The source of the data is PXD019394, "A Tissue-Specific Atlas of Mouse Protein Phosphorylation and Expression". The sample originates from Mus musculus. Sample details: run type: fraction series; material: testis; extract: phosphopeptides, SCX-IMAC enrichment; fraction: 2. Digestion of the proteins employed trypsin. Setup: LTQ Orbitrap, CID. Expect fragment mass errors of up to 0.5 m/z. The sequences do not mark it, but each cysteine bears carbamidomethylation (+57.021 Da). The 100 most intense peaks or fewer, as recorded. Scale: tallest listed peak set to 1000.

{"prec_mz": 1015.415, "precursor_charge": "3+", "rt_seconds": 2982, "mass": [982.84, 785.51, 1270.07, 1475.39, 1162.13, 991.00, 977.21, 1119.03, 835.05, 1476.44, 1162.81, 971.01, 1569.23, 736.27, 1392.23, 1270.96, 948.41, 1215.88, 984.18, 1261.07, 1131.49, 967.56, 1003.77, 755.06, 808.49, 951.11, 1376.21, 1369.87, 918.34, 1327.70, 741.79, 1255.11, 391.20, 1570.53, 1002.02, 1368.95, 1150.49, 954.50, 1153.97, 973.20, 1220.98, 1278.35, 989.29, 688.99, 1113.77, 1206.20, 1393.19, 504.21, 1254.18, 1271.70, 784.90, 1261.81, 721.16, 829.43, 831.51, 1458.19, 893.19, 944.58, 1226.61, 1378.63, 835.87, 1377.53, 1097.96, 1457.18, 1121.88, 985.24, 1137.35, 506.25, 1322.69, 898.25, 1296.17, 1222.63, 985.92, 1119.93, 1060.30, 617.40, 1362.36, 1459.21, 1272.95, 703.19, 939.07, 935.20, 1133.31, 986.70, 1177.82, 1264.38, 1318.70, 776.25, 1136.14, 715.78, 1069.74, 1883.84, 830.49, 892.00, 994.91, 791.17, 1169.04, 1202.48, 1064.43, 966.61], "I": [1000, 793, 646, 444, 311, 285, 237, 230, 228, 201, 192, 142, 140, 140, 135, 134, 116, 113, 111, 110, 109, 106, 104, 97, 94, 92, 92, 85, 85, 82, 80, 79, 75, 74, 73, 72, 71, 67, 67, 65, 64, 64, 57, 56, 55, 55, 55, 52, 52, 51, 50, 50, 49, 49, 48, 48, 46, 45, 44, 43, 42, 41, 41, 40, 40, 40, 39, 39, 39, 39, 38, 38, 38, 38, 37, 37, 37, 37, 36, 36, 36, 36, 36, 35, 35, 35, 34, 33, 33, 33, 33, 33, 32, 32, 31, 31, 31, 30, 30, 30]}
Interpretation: GYTALSQSPDENLVSLDS(ph)DS(ph)DGELESR
Assignment confidence: 0.75
Lower-ranked matches: GYTALSQSPDENLVS(ph)LDSDS(ph)DGELESR - 0.15; GYTALSQSPDENLVS(ph)LDS(ph)DSDGELESR - 0.10
Protein's organism: Mus musculus
Measured neutral mass: 3043.223 Da
Labelled peaks for the leading candidate:
982.84 precursor-H3PO4+++
785.51 y_13++ or y_14-H3PO4++
1270.07 y_22++
1475.39 b_14+
1162.13 y_20++
1119.03 y_19++
835.05 y_14++
1476.44 b_14+ M+1
1569.23 y_13+
736.27 y_13-H3PO4++
1392.23 b_25++
948.41 y_16++
1003.77 y_17-H2O++
1376.21 b_13+
1327.70 b_24++
1570.53 y_14-H3PO4+
1220.98 y_22-H3PO4++
1278.35 b_24-H3PO4++
989.29 y_9-H3PO4+
1206.20 b_22++
504.21 y_4+
1254.18 y_10+
721.16 b_7+
703.19 b_7-H2O+
1069.74 y_19-H3PO4++
791.17 b_8-NH3+